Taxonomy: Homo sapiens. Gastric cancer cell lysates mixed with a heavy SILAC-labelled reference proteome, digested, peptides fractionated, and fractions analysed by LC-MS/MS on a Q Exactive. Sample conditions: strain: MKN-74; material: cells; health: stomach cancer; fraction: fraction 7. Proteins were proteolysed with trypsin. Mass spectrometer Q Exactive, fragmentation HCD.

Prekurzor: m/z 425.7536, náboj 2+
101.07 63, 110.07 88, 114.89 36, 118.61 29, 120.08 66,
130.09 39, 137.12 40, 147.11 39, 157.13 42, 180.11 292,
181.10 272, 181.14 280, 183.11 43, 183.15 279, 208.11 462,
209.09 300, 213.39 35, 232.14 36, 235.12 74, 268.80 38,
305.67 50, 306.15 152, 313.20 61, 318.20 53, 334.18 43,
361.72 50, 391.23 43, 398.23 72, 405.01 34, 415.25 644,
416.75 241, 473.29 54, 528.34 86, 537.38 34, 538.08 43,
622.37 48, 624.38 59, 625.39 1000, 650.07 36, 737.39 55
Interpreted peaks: 625.39 = y5, 415.25 = y3, 208.11 = b2-H2O, 209.09 = b2-NH3, 181.14 = y1, 416.75 = prec-H2O^2+, 306.15 = b3-NH3, 110.07 = H immonium, 528.34 = y4, 235.12 = int PH, 398.23 = y3-NH3, 101.07 = a1, 313.20 = y5^2+, 318.20 = y2, 361.72 = y6^2+
Hits:
  QPPLPHR[Label:13C(6)]: 0.99
Modifications: a heavy SILAC label on R7; Chemical formula: C32[13C]6H61N13O9; Calculated monoisotopic mass: 849.4916 Da; Explained intensity: 67%; From protein: KH domain-containing, RNA-binding, signal transduction-associated protein 1 (KHDRBS1, Q07666); Protein positions: 37-43; Taxon: Homo sapiens; Measured neutral mass: 849.493 Da